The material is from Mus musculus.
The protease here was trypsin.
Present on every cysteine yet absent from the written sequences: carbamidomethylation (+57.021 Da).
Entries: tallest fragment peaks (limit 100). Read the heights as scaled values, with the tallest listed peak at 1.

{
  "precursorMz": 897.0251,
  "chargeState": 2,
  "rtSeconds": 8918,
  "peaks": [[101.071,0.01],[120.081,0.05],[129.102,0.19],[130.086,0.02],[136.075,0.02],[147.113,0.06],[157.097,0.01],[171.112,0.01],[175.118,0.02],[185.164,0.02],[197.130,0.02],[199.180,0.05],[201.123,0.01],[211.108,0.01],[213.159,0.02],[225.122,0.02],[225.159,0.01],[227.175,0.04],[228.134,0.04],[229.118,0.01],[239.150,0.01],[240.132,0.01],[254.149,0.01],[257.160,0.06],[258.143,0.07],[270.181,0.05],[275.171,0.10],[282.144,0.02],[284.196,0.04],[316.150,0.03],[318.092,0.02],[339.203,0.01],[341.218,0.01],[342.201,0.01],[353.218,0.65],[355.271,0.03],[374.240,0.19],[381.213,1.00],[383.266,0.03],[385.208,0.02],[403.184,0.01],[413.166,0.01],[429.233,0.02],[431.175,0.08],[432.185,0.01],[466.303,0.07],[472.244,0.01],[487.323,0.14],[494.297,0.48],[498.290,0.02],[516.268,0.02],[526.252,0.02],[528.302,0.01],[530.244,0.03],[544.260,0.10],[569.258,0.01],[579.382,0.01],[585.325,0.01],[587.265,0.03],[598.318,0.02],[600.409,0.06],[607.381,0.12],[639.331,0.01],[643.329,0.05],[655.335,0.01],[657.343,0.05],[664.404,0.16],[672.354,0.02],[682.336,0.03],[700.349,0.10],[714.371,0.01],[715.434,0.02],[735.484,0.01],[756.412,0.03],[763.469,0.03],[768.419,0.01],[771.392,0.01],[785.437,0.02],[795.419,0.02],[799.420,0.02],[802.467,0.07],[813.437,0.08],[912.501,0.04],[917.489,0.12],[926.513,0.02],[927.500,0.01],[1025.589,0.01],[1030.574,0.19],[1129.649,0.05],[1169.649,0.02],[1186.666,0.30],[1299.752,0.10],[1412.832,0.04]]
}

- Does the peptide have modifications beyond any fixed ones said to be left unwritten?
  Affirmative: cyclisation to pyroglutamate on the N-terminus.

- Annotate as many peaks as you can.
  y1 +K 147.113, y2 +Q 275.171, y3 +V 374.240, y4 +I 487.323, y5 +I 600.409, y6 +D 715.434, y7 +S 802.467, y8 +D 917.489, y9 +L 1030.574, y10 +V 1129.649, y11 +G 1186.666, y12 +L 1299.752, y13 +L 1412.832, b2 +(pyro)-QI 225.122, b3 +G 282.144, b4 +V 381.213, b5 +L 494.297, b6 +L 607.381, b7 +G 664.404, b8 +V 763.469, y1-H2O 129.102, y1-NH3 130.086, y2-H2O 257.160, y2-NH3 258.143, y7-NH3 785.437, y11-NH3 1169.649, y11-NH3^2+ 585.325, a2 197.130, a3 254.149, a4 353.218, a5 466.303, a6 579.382, internal GV 157.097, internal IG 171.112, internal VL-CO 185.164, internal LL-CO 199.180, internal LD-CO 201.123, internal VL 213.159, internal LL 227.175, internal VQ 228.134, internal LD 229.118, internal IGV 270.181, internal LLG 284.196, internal LDS 316.150, internal DSD 318.092, internal IVQ 341.218, internal DII 342.201, internal IGVL 383.266, internal GVLD 385.208, internal SDII 429.233, internal LDSD 431.175, imm Q 101.071

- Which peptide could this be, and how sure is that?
  (pyro)-QIGVLLGVLDSDIIVQK - 99%

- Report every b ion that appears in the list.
  b2, b3, b4, b5, b6, b7 and b8.

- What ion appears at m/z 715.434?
  mz=715.434; ion=y6; description=the last 6 residues (DIIVQK), charge 1+